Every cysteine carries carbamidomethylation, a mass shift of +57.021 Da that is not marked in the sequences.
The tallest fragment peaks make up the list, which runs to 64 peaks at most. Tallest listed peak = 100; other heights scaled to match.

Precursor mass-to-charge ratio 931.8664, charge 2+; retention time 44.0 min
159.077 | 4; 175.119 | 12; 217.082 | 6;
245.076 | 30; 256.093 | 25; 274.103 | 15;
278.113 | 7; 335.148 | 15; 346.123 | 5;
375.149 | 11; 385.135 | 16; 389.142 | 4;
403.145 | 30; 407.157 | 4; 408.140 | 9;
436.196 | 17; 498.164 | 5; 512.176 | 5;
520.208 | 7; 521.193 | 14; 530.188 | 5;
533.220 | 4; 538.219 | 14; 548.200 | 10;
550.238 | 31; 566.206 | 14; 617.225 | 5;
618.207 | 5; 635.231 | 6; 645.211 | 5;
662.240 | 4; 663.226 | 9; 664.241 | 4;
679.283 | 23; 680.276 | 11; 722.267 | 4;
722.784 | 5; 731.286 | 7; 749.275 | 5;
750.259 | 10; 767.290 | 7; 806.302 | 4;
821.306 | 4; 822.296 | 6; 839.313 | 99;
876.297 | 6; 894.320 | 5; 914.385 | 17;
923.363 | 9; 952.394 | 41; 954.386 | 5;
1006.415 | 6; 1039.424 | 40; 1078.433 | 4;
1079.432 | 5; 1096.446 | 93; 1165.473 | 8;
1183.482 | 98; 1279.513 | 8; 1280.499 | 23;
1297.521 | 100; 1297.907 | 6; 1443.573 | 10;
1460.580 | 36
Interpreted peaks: 175.12 y1 +R | 335.15 y2 +C | 436.20 y3 +T | 550.24 y4 +N | 679.28 y5 +E | 839.31 y6 +C | 952.39 y7 +I | 1039.42 y8 +S | 1096.45 y9 +G | 1183.48 y10 +S | 1297.52 y11 +N | 1460.58 y12 +Y | 159.08 b2 +GT | 274.10 b3 +D | 403.15 b4 +E | 566.21 b5 +Y | 767.29 b7 +NS | 533.22 y4-NH3 | 821.31 y6-H2O | 1078.43 y9-H2O | 1079.43 y9-NH3 | 1165.47 y10-H2O | 1279.51 y11-H2O | 1280.50 y11-NH3 | 1443.57 y12-NH3 | 256.09 b3-H2O | 385.14 b4-H2O | 548.20 b5-H2O | 662.24 b6-H2O | 663.23 b6-NH3 | 749.28 b7-H2O | 750.26 b7-NH3 | 806.30 b8-H2O | 894.32 b9-NH3 | 1006.42 b10-H2O | 375.15 a4 | 923.36 precursor-NH3++ | 217.08 TD internal | 245.08 DE internal | 278.11 YN internal | 346.12 TDE internal | 389.14 EYN-H2O internal | 407.16 EYN internal | 408.14 DEY internal
Interpretation: GTDEYNSGSICENTCR
Conf.: 99%
Runners-up: none found
PTMs: only the fixed ones | Monoisotopic mass: 1861.7207 Da | Precursor error: -1.3 ppm | Share of listed intensity explained: 87% | Bond coverage: 14 of 15 | Specificity: one end was not made by the enzyme

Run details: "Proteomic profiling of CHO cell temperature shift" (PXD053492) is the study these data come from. The biological material was derived from Cricetulus griseus. Cells were lysed in RIPA buffer with sonication, then digested with trypsin by semi-automated SP3. Peptides were separated by nano C18 reversed-phase LC with a 150 min gradient and analysed by Orbitrap DDA (top 20 HCD) in positive mode. Conditions of this sample: strain: CHO-K1 (monoclonal antibody producing); material: cells; medium: SFM-II; treatment: temperature shift to 31 °C. For digestion, trypsin was used. The fragmentation method was HCD, and the measurements were made on Orbitrap Eclipse.